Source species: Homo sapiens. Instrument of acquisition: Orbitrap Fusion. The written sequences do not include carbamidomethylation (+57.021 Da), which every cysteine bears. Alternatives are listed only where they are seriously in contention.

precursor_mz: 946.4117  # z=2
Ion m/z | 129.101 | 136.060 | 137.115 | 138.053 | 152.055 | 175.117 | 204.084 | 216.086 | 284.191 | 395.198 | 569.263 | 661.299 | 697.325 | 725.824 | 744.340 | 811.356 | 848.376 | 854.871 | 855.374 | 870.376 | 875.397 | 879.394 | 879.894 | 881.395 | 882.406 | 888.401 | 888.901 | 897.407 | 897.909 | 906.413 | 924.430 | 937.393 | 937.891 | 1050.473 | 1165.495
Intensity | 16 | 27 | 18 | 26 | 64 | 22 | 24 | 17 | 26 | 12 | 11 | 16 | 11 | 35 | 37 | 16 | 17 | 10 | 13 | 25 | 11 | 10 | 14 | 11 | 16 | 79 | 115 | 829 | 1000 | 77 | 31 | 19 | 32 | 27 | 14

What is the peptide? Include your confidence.
LTEERDGS(+79.97)LNQSSGYR
P(correct): 0.98
Other candidates: none close

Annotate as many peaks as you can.
  897.91 p-H3PO4++ iso1
  897.41 p-H3PO4++
  744.34 b6
  725.82 y13-H3PO4++
  937.89 p-NH3++
  924.43 y8
  1050.47 y10-H3PO4
  870.38 b8-H3PO4
  175.12 y1
  937.39 p-H2O++
  661.30 y12-H3PO4++
  811.36 y7
  1165.50 y11-H3PO4
  395.20 y3
  697.33 y6
  569.26 y5

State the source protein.
Tyrosine-protein kinase Fyn (FYN, P06241), residues 14 to 29.

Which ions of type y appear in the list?
y1, y3, y5, y6, y7 and y8.